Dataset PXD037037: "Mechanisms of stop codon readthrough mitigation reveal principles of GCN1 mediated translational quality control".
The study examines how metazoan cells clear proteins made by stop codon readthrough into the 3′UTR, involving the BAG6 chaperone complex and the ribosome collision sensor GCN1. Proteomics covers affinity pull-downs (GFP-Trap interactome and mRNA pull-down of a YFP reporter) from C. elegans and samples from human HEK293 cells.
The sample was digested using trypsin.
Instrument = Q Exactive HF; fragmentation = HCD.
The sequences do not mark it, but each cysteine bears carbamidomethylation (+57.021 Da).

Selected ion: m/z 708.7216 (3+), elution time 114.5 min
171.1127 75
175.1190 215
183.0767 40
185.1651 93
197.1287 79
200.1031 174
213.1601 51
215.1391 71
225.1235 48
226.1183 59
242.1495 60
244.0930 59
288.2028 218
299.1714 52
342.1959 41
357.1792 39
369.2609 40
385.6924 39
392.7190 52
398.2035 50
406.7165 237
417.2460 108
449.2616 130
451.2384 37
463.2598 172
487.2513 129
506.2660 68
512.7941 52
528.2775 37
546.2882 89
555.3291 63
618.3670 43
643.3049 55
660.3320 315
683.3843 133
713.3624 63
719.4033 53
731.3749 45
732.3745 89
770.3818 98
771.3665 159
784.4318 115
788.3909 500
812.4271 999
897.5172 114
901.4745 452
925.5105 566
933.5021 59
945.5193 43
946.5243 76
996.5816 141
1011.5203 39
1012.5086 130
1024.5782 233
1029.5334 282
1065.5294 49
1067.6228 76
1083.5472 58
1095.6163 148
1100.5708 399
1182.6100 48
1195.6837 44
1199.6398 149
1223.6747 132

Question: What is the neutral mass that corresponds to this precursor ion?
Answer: Neutral mass: 2123.143 Da; formula: (m/z − 1.00728) × 3.

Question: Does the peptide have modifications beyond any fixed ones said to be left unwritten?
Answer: No modifications to list.

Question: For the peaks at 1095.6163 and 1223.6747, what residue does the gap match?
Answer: That is a gap of 128.0584, so it matches glutamine (Q) (residue mass 128.0586).

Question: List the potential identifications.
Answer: VIRGEQEIVAQLQNEEIR (prob. 0.99)

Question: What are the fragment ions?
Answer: b7 = 812.4271 | b8 = 925.5105 | y6 = 788.3909 | y7 = 901.4745 | y9 = 1100.5708 | y5 = 660.3320 | y8 = 1029.5334 | b7(2+) = 406.7165 | b9 = 1024.5782 | y2 = 288.2028 | y1 = 175.1190 | int AQ = 200.1031 | b8(2+) = 463.2598 | y6-NH3 = 771.3665 | y10 = 1199.6398 | b10 = 1095.6163 | a9 = 996.5816 | b6 = 683.3843 | b11 = 1223.6747 | y8-NH3 = 1012.5086 | a7 = 784.4318 | a8 = 897.5172 | y3 = 417.2460 | y6-H2O = 770.3818 | a2 = 185.1651 | y4 = 546.2882 | a10 = 1067.6228 | int VA = 171.1127 | y8-H2O(2+) = 506.2660 | b5 = 555.3291 | int QL = 242.1495 | int NE = 244.0930 | y9-NH3 = 1083.5472 | y5-NH3 = 643.3049 | int VAQ = 299.1714 | b9(2+) = 512.7941 | b2 = 213.1601 | b7-NH3(2+) = 398.2035 | y10-NH3 = 1182.6100 | a11 = 1195.6837 | b6(2+) = 342.1959 | b3 = 369.2609 | y6-H2O(2+) = 385.6924 | y8-H2O = 1011.5203 | y4-H2O = 528.2775 | y7(2+) = 451.2384

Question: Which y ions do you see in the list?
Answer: y1, y2, y3, y4, y5, y6, y7, y8, y9 and y10.